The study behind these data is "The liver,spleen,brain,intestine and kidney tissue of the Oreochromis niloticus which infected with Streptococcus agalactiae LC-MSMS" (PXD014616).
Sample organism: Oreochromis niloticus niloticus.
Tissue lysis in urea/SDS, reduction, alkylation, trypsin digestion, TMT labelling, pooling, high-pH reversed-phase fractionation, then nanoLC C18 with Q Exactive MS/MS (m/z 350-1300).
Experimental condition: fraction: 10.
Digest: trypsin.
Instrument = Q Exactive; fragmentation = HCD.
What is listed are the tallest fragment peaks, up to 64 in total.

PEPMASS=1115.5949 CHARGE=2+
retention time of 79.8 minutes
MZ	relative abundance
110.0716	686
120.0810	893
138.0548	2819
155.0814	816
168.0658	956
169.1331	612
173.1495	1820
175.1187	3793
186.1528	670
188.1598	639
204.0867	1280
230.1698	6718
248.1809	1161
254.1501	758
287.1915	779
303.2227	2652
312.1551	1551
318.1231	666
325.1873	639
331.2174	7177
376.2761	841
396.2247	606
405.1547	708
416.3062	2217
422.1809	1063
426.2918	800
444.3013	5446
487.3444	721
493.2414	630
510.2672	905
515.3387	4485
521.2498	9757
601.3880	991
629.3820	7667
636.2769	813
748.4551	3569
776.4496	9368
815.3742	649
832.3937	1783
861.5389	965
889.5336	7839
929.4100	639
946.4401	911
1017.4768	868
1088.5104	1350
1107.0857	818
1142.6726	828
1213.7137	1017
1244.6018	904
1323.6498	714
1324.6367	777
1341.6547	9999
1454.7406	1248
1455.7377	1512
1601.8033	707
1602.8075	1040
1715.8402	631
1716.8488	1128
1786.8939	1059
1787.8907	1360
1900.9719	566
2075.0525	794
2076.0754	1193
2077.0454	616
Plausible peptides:
- (tmt)-TIANFLPGVAANPVDVSC(cam)R, probability 99%
Modified residues: a TMT 6/10/11-plex tag on the N-terminus and carbamidomethylation on C18
Calculated monoisotopic mass: 2229.1779 Da
Explained intensity: 88%
Cleavages seen: 15 of 18
Organism: Oreochromis niloticus
Residues whose order the peaks leave open: G8-V9, P13-V14, S17-C18
What each peak is:
  120.0810 imm F
  155.0814 PG internal
  175.1187 y1+
  230.1698 intact tag
  254.1501 PGV internal
  303.2227 a1+
  312.1551 PVD internal
  318.1231 y2-NH3+
  325.1873 PGVA internal
  331.2174 b1+
  396.2247 PGVAA internal
  405.1547 y3-NH3+
  416.3062 a2+
  422.1809 y3+
  426.2918 b2-H2O+
  444.3013 b2+
  487.3444 a3+
  510.2672 PGVAAN internal
  515.3387 b3+
  521.2498 y4+
  601.3880 a4+
  629.3820 b4+
  636.2769 y5+
  748.4551 a5+
  776.4496 b5+
  815.3742 y7-NH3+
  832.3937 y7+
  861.5389 a6+
  889.5336 b6+
  929.4100 y8-NH3+
  946.4401 y8+
  1017.4768 y9+
  1088.5104 y10+
  1107.0857 precursor-NH3++
  1142.6726 b9+
  1213.7137 b10+
  1244.6018 y12+
  1323.6498 y13-H2O+
  1324.6367 y13-NH3+
  1341.6547 y13+
  1454.7406 y14+
  1455.7377 y14+ 13C
  1601.8033 y15+
  1602.8075 y15+ 13C
  1715.8402 y16+
  1716.8488 y16+ 13C
  1786.8939 y17+
  1787.8907 y17+ 13C